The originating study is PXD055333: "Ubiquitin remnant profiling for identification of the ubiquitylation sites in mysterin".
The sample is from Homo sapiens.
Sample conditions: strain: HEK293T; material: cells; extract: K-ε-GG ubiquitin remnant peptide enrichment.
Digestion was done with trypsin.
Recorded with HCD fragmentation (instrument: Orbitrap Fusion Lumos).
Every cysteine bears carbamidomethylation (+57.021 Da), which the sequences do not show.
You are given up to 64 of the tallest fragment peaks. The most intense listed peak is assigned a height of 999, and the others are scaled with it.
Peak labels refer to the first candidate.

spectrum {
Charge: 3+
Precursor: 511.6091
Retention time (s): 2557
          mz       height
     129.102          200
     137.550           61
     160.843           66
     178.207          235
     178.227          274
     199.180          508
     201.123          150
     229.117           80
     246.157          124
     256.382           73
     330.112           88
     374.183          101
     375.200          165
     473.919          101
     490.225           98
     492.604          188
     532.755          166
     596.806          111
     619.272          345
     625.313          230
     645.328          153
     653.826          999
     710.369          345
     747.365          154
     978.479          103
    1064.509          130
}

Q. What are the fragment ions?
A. 199.180 = a2 | 246.157 = y2 | 374.183 = y6²⁺ | 375.200 = y3 | 490.225 = y4 | 532.755 = y9²⁺ | 619.272 = y5 | 653.826 = y10²⁺ | 710.369 = y11²⁺ | 747.365 = y6 | 1064.509 = y9

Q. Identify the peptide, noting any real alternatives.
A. LIK[+114.0429]SMVKEDEAR
Certainty: 99%

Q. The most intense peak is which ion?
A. At m/z 653.826 the ion is y10²⁺, which denotes the last 10 residues (KSMVKEDEAR), charge 2+.

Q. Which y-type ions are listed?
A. y2, y3, y4, y5, y6, y9, y10 and y11.

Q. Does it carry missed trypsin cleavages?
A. Yes, 1; the enzyme did not cut after K7.